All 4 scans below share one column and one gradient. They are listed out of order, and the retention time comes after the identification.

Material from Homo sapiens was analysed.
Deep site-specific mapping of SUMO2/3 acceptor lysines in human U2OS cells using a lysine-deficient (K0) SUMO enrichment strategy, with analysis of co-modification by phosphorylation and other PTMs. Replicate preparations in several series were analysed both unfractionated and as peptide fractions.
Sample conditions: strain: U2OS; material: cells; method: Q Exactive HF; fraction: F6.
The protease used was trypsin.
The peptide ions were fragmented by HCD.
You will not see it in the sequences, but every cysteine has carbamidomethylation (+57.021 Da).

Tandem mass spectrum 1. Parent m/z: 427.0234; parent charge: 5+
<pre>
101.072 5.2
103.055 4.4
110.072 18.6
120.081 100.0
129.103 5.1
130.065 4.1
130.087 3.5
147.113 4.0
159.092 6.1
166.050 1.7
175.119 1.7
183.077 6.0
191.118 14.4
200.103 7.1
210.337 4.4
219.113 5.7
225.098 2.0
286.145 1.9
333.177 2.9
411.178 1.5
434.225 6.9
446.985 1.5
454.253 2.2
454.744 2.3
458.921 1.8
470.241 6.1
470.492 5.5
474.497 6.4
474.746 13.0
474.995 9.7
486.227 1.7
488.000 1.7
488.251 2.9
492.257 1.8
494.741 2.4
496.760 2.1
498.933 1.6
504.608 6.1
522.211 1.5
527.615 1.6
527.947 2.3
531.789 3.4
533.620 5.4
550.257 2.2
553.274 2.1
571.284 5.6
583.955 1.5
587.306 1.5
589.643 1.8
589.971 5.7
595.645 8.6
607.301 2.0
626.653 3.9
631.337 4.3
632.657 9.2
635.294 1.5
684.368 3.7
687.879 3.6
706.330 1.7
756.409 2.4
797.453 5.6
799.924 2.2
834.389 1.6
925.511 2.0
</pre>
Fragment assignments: 101.072 Q immonium | 110.072 H immonium | 120.081 F immonium | 129.103 y1-H2O | 130.087 y1-NH3 | 147.113 y1 | 159.092 W immonium | 191.118 a2 | 200.103 internal AQ | 219.113 b2 | 225.098 internal SH | 286.145 y5(2+) | 333.177 y3 | 411.178 internal WSH | 434.225 y4 | 454.253 y8-H2O(2+) | 454.744 y8-NH3(2+) | 458.921 y12(3+) | 504.608 y13(3+) | 531.789 y9(2+) | 533.620 y14(3+) | 553.274 y5-H2O | 571.284 y5 | 587.306 y10-NH3(2+) | 595.645 y15(3+) | 631.337 y11(2+) | 684.368 y6 | 687.879 y12(2+) | 756.409 y13(2+) | 797.453 y7 | 799.924 y14(2+) | 925.511 y8
Best match: FAQWSHLAQHQLLHTGEK
ID confidence: confident, 99%
tR = 28.3 min

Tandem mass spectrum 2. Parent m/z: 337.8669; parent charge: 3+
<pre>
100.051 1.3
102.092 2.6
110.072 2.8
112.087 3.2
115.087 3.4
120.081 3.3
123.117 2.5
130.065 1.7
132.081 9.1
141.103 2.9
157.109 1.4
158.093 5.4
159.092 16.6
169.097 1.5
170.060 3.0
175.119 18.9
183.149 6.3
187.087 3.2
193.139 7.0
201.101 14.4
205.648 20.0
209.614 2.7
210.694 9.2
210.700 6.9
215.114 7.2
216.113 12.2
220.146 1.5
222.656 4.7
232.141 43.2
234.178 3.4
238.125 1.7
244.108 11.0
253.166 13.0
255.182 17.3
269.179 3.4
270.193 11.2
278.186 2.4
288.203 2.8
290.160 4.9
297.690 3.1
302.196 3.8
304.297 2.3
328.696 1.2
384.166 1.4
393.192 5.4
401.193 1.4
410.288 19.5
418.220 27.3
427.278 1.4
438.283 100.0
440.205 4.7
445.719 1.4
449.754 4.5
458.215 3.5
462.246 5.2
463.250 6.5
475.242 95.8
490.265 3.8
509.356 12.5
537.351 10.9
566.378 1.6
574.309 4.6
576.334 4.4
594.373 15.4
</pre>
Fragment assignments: 112.087 R-NH3 immonium | 141.103 internal PA-CO | 157.109 y1-H2O | 158.093 y1-NH3 | 159.092 W immonium | 169.097 internal PA | 175.119 y1 | 201.101 y3-NH3(2+) | 209.614 y3(2+) | 215.114 y2-NH3 | 216.113 internal GW-CO | 232.141 y2 | 238.125 y4(2+) | 244.108 internal GW | 253.166 b2-NH3 | 269.179 b5(2+) | 270.193 b2 | 297.690 b6(2+) | 401.193 y3-NH3 | 410.288 a4 | 418.220 y3 | 438.283 b4 | 449.754 y8(2+) | 458.215 y4-NH3 | 475.242 y4 | 509.356 a5 | 537.351 b5 | 566.378 a6 | 574.309 y5 | 594.373 b6
Best match: IRPAVGWGR
ID confidence: confident, 99%
tR = 18.0 min

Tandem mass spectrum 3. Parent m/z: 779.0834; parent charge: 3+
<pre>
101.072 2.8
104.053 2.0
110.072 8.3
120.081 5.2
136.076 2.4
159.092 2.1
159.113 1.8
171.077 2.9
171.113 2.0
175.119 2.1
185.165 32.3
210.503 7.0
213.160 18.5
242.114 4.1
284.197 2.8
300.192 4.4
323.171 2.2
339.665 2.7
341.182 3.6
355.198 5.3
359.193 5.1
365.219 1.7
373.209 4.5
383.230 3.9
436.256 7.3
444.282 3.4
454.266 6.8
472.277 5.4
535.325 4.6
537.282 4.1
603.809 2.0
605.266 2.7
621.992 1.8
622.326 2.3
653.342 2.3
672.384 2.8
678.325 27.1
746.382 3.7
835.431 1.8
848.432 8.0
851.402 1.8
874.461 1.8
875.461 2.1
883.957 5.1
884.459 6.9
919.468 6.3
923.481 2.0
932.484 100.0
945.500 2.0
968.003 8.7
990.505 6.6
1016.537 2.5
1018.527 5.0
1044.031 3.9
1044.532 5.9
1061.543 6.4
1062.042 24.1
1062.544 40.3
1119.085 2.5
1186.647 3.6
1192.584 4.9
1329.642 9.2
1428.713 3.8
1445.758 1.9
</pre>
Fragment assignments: 101.072 Q immonium | 104.053 M immonium | 110.072 H immonium | 171.113 internal GI | 175.119 y1 | 185.165 a2 | 213.160 b2 | 300.192 b3 | 323.171 internal PPQ | 339.665 y6(2+) | 355.198 internal GIPS | 373.209 internal LSTA | 383.230 b4-H2O | 436.256 internal PPQL | 444.282 a5 | 454.266 b5-H2O | 472.277 b5 | 535.325 internal PPQLV | 672.384 internal PPQLVH | 678.325 y6 | 835.431 y16(2+) | 848.432 y8 | 883.957 y17(2+) | 884.459 y17(2+) M+1 | 919.468 y9 | 923.481 y18-H2O(2+) | 932.484 y18(2+) | 968.003 y19(2+) | 990.505 y10 | 1018.527 y20(2+) | 1061.543 y11 | 1062.042 y21(2+) | 1062.544 y21(2+) M+1 | 1192.584 y12 | 1329.642 y13 | 1428.713 y14
Best match: VLSTAPPQLVHMAAAGIPSMSTR
ID confidence: confident, 99%
tR = 48.6 min

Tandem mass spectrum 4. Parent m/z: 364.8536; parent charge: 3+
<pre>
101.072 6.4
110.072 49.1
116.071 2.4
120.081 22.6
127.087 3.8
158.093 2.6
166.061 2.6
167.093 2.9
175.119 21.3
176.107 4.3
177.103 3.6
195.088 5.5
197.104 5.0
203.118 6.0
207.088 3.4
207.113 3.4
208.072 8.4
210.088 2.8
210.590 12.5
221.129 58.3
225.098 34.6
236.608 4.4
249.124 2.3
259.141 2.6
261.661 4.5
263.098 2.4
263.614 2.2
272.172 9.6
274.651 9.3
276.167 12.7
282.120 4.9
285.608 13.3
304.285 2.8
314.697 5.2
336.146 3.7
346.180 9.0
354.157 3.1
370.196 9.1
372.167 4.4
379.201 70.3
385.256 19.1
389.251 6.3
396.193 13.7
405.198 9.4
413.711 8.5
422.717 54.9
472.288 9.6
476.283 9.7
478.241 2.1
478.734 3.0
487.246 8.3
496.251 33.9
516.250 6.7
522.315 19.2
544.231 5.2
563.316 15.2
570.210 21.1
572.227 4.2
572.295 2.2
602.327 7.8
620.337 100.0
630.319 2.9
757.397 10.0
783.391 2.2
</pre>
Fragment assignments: 110.072 H immonium | 120.081 F immonium | 158.093 y1-NH3 | 167.093 internal HG-CO | 175.119 y1 | 195.088 internal HG | 197.104 internal SH-CO | 207.088 internal SH-H2O | 221.129 a2 | 225.098 internal SH | 249.124 b2 | 259.141 y2-NH3 | 276.167 y2 | 282.120 internal SHG | 354.157 internal FSH-H2O | 370.196 y7-H2O(2+) | 372.167 internal FSH | 379.201 y7(2+) | 389.251 y3 | 413.711 y8-H2O(2+) | 422.717 y8(2+) | 476.283 y4 | 487.246 y9-H2O(2+) | 496.251 y9(2+) | 563.316 y5 | 602.327 y6-H2O | 620.337 y6 | 757.397 y7
Best match: TFSHGSSLTR
ID confidence: confident, 99%
tR = 9.1 min